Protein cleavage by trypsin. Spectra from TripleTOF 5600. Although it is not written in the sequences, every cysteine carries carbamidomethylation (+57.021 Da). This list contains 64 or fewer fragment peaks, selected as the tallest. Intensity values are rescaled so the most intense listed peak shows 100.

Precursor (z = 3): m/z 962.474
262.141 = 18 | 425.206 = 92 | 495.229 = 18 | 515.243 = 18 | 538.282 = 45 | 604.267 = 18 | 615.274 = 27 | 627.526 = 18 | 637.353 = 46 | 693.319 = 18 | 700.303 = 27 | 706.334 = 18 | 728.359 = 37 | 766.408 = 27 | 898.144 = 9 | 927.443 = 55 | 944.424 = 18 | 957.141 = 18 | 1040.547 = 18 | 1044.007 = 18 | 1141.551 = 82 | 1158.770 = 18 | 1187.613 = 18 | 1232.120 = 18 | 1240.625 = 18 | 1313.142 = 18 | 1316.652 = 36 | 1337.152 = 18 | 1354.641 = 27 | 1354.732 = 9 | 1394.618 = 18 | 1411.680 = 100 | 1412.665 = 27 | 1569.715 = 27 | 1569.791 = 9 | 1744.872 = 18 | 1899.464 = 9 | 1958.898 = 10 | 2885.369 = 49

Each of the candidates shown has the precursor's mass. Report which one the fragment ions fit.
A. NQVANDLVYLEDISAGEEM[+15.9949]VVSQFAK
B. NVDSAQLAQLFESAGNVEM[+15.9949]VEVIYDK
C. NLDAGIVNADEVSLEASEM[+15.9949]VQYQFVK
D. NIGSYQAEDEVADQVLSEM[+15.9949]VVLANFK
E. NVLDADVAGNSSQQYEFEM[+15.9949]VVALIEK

Candidate B. Count the b and y ions that match: 0 for A, 19 for B, 1 for C, 0 for D and 0 for E.

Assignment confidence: 90%
Fragment matches:
- 262.141: y2
- 425.206: y3
- 538.282: y4
- 615.274: b6
- 637.353: y5
- 706.334: y12^2+
- 728.359: b7
- 766.408: y6
- 927.443: b9
- 1040.547: b10
- 1044.007: y18^2+
- 1141.551: y9
- 1187.613: b11
- 1240.625: y10
- 1316.652: b12
- 1354.641: y11
- 1411.680: y12
- 1569.715: y14
- 1744.872: b17